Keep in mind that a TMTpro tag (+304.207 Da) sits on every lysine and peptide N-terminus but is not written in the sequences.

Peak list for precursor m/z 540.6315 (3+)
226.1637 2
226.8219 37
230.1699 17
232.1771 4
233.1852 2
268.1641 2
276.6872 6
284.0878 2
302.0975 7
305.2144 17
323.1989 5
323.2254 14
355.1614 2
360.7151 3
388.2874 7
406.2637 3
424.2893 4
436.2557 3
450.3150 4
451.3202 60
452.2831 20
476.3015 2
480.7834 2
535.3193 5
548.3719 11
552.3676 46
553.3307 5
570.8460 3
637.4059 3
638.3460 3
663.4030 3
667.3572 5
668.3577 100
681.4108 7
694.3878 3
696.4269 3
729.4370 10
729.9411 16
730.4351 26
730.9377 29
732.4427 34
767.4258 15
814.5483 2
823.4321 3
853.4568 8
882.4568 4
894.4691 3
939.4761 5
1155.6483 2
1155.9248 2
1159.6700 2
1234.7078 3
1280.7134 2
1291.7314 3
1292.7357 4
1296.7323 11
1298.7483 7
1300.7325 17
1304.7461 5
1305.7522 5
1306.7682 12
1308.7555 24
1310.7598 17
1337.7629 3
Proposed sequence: FTDVN[Deamidated]GETK
Estimated probability: 99%
Calculated monoisotopic mass: 1618.8699 Da
Error: +1.7 ppm
Share of listed intensity explained: 46%
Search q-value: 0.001
Stretches of unproven order: none
Explained peaks:
226.1637 2 y1++
226.8219 37 ?
230.1699 17 ?
232.1771 4 ?
233.1852 2 ?
268.1641 2 ?
276.6872 6 y2++
284.0878 2 internal N[Deamidated]GE-H2O
302.0975 7 internal N[Deamidated]GE
305.2144 17 intact tag
323.1989 5 ?
323.2254 14 ?
355.1614 2 ?
360.7151 3 y4-H2O++
388.2874 7 ?
406.2637 3 ?
424.2893 4 a1+
436.2557 3 ?
450.3150 4 ?
451.3202 60 y1+
452.2831 20 b1+
476.3015 2 ?
480.7834 2 ?
535.3193 5 b2-H2O+
548.3719 11 ?
552.3676 46 y2+
553.3307 5 b2+
570.8460 3 ?
637.4059 3 ?
638.3460 3 ?
663.4030 3 y3-H2O+
667.3572 5 ?
668.3577 100 b3+
681.4108 7 y3+
694.3878 3 ?
696.4269 3 ?
729.4370 10 ?
729.9411 16 ?
730.4351 26 ?
730.9377 29 ?
732.4427 34 ?
767.4258 15 b4+
814.5483 2 ?
823.4321 3 ?
853.4568 8 y5+
882.4568 4 b5+
894.4691 3 ?
939.4761 5 b6+
1155.6483 2 ?
1155.9248 2 ?
1159.6700 2 ?
1234.7078 3 ?
1280.7134 2 ?
1291.7314 3 ?
1292.7357 4 ?
1296.7323 11 ?
1298.7483 7 ?
1300.7325 17 ?
1304.7461 5 ?
1305.7522 5 ?
1306.7682 12 ?
1308.7555 24 ?
1310.7598 17 ?
1337.7629 3 ?

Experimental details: Protein cleavage by trypsin. These spectra were measured on Orbitrap Fusion Lumos.